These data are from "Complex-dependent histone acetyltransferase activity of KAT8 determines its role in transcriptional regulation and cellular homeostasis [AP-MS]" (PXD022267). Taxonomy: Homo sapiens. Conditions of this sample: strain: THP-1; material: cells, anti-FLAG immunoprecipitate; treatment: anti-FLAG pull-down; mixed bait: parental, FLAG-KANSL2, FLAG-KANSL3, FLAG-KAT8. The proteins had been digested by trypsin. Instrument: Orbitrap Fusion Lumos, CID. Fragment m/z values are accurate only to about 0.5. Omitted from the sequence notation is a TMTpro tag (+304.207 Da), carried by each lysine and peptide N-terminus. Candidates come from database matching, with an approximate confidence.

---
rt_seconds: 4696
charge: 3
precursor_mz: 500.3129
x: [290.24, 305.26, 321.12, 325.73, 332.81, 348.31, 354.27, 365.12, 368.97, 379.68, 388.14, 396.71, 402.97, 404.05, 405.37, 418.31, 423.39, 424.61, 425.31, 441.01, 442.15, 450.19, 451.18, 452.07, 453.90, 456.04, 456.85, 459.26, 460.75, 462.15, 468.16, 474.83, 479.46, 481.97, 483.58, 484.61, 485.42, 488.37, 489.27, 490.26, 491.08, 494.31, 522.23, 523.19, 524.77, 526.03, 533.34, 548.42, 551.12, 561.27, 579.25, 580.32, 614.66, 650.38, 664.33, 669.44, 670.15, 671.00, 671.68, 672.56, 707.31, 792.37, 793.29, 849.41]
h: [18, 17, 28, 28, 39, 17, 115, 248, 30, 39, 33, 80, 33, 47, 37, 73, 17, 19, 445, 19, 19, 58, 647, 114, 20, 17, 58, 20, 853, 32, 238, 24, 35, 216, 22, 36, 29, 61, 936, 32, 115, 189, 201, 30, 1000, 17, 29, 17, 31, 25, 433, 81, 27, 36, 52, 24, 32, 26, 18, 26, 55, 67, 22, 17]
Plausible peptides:
#1 FVIQGAGAK [99%]
Calculated mass: 1497.9164 Da
Explained intensity: 72%
Backbone bonds with an ion: 7 of 8
Protein match: Stalled ribosome sensor GCN1 (GCN1, Q92616)
Assignments:
mz,ion
451.18,y1+
522.23,y2+
579.25,y3+
650.38,y4+
325.73,y4++
707.31,y5+
354.27,y5++
418.31,y6++
474.83,y7++
664.33,b3+
792.37,b4+
396.71,b4++
849.41,b5+
425.31,b5++
460.75,b6++
489.27,b7++
561.27,y3-H2O+
524.77,b8++ or y8++
494.31,prec-H2O+++
580.32,y3+ M+1
793.29,b4+ M+1